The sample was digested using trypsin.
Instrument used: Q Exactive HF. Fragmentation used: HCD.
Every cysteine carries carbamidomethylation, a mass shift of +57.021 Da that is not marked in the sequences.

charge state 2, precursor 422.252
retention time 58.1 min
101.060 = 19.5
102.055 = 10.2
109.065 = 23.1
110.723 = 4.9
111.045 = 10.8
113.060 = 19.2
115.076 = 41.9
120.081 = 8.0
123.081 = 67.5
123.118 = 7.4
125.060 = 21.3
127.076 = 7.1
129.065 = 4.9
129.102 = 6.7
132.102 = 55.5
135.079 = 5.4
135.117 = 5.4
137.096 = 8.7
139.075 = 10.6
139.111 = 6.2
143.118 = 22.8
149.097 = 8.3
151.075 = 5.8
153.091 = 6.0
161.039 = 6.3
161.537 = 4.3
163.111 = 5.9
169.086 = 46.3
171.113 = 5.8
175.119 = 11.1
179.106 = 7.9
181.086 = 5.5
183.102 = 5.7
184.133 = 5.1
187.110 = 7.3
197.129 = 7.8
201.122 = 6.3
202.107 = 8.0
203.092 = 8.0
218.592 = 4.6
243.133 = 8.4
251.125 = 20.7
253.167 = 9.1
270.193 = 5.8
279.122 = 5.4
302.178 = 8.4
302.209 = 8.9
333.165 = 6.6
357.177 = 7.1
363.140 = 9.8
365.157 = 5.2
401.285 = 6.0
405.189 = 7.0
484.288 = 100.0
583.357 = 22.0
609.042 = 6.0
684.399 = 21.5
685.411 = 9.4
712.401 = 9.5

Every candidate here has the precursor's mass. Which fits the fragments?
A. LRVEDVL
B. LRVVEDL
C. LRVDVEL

Choice C (LRVDVEL).

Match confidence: fairly confident
Matched peaks:
102.055: imm E
132.102: y1
243.133: y2-H2O
253.167: b2-NH3
270.193: b2
484.288: b4
583.357: b5
712.401: b6